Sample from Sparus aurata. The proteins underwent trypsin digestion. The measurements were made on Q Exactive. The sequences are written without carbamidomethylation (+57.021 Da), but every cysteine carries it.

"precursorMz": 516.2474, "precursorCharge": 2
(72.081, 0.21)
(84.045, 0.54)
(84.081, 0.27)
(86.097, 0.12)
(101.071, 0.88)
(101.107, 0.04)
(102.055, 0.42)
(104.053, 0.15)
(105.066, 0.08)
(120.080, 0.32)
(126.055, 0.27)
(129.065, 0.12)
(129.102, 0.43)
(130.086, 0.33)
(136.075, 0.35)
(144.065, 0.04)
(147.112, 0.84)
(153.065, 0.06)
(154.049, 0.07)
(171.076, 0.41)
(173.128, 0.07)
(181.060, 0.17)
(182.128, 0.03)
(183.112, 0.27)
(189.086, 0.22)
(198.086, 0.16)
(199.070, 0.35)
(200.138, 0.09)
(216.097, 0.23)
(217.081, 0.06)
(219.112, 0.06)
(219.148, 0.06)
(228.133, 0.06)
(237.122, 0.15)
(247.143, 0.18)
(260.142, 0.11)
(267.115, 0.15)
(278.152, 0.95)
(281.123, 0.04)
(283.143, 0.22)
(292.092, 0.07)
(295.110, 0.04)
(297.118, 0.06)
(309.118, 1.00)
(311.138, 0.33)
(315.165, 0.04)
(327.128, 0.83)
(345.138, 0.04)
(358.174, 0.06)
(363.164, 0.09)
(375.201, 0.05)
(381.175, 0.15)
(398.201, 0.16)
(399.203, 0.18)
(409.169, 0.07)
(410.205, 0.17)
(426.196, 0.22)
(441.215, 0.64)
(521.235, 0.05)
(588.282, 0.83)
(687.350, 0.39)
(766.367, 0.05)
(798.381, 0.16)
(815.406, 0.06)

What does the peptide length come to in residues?
A total of 8 residues.

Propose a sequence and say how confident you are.
ESQVFYMK
Match confidence: confident
Competing matches: none found

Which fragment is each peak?
278.15 (y2), 101.07 (immonium Q), 147.11 (y1), 588.28 (y4), 327.13 (b3-H2O), 441.22 (y3), 84.05 (immonium E-H2O), 129.10 (y1-H2O), 102.06 (a1), 687.35 (y5), 199.07 (b2-H2O), 136.08 (immonium Y), 130.09 (y1-NH3), 311.14 (internal FY), 120.08 (immonium F), 84.08 (immonium K-NH3), 216.10 (internal SQ), 189.09 (a2), 426.20 (b4-H2O), 283.14 (internal FY-CO), 72.08 (immonium V), 247.14 (internal VF), 410.21 (internal VFY), 798.38 (y6-NH3), 198.09 (internal SQ-H2O), 267.12 (internal YM-CO), 104.05 (immonium M), 260.14 (y2-H2O), 200.14 (internal QV-CO), 217.08 (b2), 219.15 (internal VF-CO), 815.41 (y6), 228.13 (internal QV), 375.20 (internal QVF), 295.11 (internal YM), 345.14 (b3), 315.17 (internal SQV), 101.11 (immonium K)

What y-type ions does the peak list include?
y1, y2, y3, y4, y5 and y6.

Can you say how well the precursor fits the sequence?
We calculate m/z 516.2470, so the error is +0.9 ppm.

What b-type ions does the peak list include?
b2 and b3.

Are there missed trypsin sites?
Missed sites: 0.